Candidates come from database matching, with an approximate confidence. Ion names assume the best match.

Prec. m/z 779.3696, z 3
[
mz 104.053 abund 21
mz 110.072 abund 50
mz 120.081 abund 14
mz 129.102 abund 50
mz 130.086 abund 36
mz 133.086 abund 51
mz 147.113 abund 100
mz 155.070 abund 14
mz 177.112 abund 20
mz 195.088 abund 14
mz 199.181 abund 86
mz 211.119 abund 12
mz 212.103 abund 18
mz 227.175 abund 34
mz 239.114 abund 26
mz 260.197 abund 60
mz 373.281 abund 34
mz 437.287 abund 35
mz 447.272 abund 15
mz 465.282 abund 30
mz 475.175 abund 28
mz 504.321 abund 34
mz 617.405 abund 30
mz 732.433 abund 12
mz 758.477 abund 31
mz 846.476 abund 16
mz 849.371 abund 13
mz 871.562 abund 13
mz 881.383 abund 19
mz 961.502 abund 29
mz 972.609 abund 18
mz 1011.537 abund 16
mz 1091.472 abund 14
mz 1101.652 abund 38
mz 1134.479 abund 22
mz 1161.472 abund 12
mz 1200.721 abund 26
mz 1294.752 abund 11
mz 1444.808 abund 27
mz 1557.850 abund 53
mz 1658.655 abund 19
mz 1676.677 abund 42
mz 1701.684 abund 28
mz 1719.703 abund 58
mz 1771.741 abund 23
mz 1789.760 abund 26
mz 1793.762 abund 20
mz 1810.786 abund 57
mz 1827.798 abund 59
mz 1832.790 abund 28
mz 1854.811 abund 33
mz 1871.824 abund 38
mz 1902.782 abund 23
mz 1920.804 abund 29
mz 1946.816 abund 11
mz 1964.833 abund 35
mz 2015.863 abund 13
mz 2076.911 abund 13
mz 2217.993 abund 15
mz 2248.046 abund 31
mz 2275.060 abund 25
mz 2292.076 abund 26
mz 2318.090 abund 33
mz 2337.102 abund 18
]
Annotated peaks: nothing assigned
Peptide candidates: none found
Precursor neutral mass: 2335.087 Da

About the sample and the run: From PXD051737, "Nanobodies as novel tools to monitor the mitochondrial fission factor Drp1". Taxon: Homo sapiens. The sample: strain: HEK293; material: cell lysate pull-down (bound fraction); extract: nanotrap immunoprecipitation. Enzymatic digestion was performed using trypsin. Run on Q Exactive HF. Peaks come from MaxQuant's processed lists, in which most multiply charged fragments are given as 1+.